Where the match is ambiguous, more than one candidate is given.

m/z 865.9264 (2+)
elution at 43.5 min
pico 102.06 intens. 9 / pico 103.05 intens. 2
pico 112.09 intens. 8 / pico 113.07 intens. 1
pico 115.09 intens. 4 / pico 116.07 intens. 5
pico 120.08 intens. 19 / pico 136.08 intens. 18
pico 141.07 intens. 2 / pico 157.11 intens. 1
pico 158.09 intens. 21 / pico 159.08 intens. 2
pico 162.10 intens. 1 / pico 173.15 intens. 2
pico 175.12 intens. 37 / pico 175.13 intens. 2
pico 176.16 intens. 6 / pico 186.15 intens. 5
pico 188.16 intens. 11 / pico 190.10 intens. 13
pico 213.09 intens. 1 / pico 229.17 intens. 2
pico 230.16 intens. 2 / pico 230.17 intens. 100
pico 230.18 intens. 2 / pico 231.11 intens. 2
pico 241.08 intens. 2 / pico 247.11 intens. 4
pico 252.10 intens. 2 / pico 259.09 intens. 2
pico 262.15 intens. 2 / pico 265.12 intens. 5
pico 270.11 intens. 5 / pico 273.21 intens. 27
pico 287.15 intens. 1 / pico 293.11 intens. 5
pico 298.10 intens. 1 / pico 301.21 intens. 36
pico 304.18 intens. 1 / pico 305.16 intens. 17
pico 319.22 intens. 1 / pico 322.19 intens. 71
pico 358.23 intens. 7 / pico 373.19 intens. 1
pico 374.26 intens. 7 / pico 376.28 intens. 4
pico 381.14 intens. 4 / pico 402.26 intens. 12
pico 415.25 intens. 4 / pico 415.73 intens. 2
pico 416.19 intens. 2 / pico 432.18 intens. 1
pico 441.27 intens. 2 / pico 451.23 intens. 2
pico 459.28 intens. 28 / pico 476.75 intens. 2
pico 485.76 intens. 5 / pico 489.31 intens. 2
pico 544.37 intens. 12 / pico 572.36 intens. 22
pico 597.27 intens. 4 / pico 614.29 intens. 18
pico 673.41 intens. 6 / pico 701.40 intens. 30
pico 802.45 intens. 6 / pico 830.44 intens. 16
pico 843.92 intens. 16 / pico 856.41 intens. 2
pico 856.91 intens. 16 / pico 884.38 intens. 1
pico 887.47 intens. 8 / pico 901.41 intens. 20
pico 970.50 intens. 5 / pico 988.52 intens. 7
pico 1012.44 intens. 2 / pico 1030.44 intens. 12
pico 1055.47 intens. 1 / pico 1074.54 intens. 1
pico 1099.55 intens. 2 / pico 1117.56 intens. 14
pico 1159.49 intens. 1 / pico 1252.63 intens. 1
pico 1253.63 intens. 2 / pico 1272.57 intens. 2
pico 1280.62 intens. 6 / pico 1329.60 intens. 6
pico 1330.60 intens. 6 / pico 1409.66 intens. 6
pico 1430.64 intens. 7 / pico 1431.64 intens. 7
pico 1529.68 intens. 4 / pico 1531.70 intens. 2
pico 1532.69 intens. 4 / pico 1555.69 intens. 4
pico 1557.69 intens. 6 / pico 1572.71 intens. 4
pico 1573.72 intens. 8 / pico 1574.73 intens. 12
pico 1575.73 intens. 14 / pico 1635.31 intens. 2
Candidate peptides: {"(+229.16)-ATGLQ(+0.98)EGTEYEFR": 0.99}
Mods: a TMT 6/10/11-plex tag on the N-terminus and deamidation on Q5
Formula: C73[13C]4H116N17[15N]O27
Monoisotopic mass: 1729.8362 Da
Bond coverage: 12 of 12
Species: Mus musculus
Order taken from the database: none
Ion assignments: imm E 102.06; imm R-NH3 112.09; imm F 120.08; imm Y 136.08; internal-TG-H2O 141.07; y1-H2O 157.11; y1-NH3 158.09; internal-TG 159.08; y1 175.12; cleaved tag 230.17; internal-Q(+0.98)E-H2O 241.08; internal-Q(+0.98)E 259.09; internal-EY-CO 265.12; a1 273.21; internal-EY 293.11; b1 301.21; y2-H2O 304.18; y2-NH3 305.16; y2 322.19; a2 374.26; b2 402.26; b3-H2O 441.27; y3 451.23; b3 459.28; a4 544.37; b4 572.36; y4-NH3 597.27; y4 614.29; a5 673.41; b5 701.40; a6 802.45; b6 830.44; y7-NH3 884.38; b7 887.47; y7 901.41; b8-H2O 970.50; b8 988.52; y8-H2O 1012.44; y8 1030.44; b9-H2O 1099.55; b9 1117.56; y9 1159.49; a10 1252.63; a10 M+1 1253.63; y10 1272.57; b10 1280.62; y11 1329.60; y11 M+1 1330.60; b11 1409.66; y12 1430.64; y12 M+1 1431.64

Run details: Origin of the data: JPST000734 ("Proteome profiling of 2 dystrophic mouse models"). Species: Mus musculus. Recorded for this sample: strain: C57BL/6 background; material: tibialis anterior muscle; health: mixed: healthy and Duchenne muscular dystrophy models; time: 16 weeks of age; multiplexed genotypes: wild type, mdx, mdx52 (3 mice each); fraction: IEF fraction 23. Proteolysis: trypsin. Fragmentation by HCD; spectra measured on Q Exactive.